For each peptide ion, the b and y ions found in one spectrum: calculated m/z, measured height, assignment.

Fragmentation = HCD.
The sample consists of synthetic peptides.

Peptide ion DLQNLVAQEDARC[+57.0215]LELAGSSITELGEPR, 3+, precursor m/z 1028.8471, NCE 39
175.119 241 [y1] | 229.118 192 [b2] | 272.172 999 [y2] | 357.177 189 [b3] | 401.209 59 [y7^2+]
401.214 59 [y3] | 458.236 127 [y4] | 471.220 223 [b4] | 571.320 214 [y5] | 584.304 280 [b5]
665.354 22 [y13^2+] | 683.372 36 [b6] | 700.362 84 [y6] | 801.410 196 [y7] | 914.494 75 [y8]
980.002 241 [y18^2+] | 1001.526 106 [y9] | 1037.515 25 [y19^2+] | 1088.558 73 [y10] | 1102.037 28 [y20^2+]
1145.580 290 [y11] | 1166.066 29 [y21^2+] | 1193.089 23 [b22^2+] | 1201.584 217 [y22^2+] | 1216.617 184 [y12]
1251.119 128 [y23^2+] | 1257.611 57 [b23^2+] | 1307.661 40 [y24^2+] | 1329.701 91 [y13] | 1364.682 55 [y25^2+]
1458.743 63 [y14] | 1731.858 30 [y16]

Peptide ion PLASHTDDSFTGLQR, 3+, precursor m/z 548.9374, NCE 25
175.119 63 [y1] | 208.634 19 [y3^2+] | 211.144 264 [b2] | 253.640 78 [b5^2+] | 282.181 27 [b3]
287.669 244 [y5^2+] | 303.178 100 [y2] | 304.164 137 [b6^2+] | 361.203 93 [y6^2+] | 361.677 217 [b7^2+]
416.262 120 [y3] | 419.190 329 [b8^2+] | 462.707 427 [b9^2+] | 473.283 788 [y4] | 506.272 87 [b5]
536.241 195 [b10^2+] | 570.270 43 [y10^2+] | 574.331 999 [y5] | 586.765 181 [b11^2+] | 615.275 51 [b12^2+]
638.799 80 [y11^2+] | 671.817 25 [b13^2+] | 682.315 85 [y12^2+] | 717.834 865 [y13^2+] | 721.399 190 [y6]
774.376 555 [y14^2+] | 808.431 150 [y7] | 837.374 50 [b8] | 923.458 107 [y8] | 924.406 250 [b9]
1038.485 100 [y9] | 1071.474 103 [b10] | 1139.533 34 [y10]

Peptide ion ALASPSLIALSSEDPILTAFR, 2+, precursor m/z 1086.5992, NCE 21
175.119 237 [y1] | 343.198 184 [b4] | 393.224 174 [y3] | 494.272 226 [y4] | 640.366 197 [b7]
753.451 448 [b8] | 817.493 463 [y7] | 824.488 335 [b9] | 915.504 999 [y17^2+] | 932.520 180 [y8]
937.572 402 [b10] | 959.020 350 [y18^2+] | 1024.604 143 [b11] | 1061.563 162 [y9] | 1148.595 370 [y10]
1235.627 778 [y11] | 1348.711 459 [y12] | 1355.705 145 [b14] | 1419.748 926 [y13] | 1532.832 379 [y14]
1678.926 119 [b17] | 1830.001 207 [y17]

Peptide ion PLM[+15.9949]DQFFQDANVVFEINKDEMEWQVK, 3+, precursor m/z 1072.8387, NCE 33
147.113 573 [y1] | 211.144 999 [b2] | 246.181 311 [y2] | 358.180 669 [b3] | 473.206 435 [b4]
560.319 716 [y4] | 748.333 681 [b6] | 848.406 357 [y13^2+] | 895.402 257 [b7] | 949.445 256 [y7]
1023.460 281 [b8] | 1064.472 579 [y8] | 1306.610 486 [y10] | 1308.626 504 [y21^2+] | 1323.567 331 [b11]
1548.736 309 [y12] | 1695.805 278 [y13]

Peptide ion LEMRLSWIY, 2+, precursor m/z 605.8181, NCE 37
182.081 670 [y1] | 243.134 73 [b2] | 295.165 131 [y2] | 530.276 185 [b4] | 643.360 75 [b5]
730.392 326 [b6] | 916.471 999 [b7] | 968.502 128 [y7] | 1029.555 70 [b8]

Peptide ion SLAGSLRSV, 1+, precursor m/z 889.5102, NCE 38
201.123 999 [b2] | 205.118 118 [y2] | 272.160 331 [b3] | 329.182 325 [b4] | 361.219 152 [y3]
416.214 268 [b5] | 474.303 126 [y4] | 529.298 61 [b6] | 561.336 67 [y5] | 618.357 112 [y6]
685.399 542 [b7] | 689.394 78 [y7] | 772.431 197 [b8] | 802.478 47 [y8]

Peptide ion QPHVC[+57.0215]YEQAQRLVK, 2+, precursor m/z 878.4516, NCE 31
515.366 39 [y4] | 647.832 43 [y10^2+] | 697.366 59 [y11^2+] | 714.462 47 [y6] | 765.896 999 [y12^2+]
805.399 127 [b13^2+] | 814.422 192 [y13^2+] | 842.521 76 [y7] | 971.563 60 [y8] | 1134.627 113 [y9]
1294.657 439 [y10] | 1393.726 120 [y11] | 1530.785 149 [y12]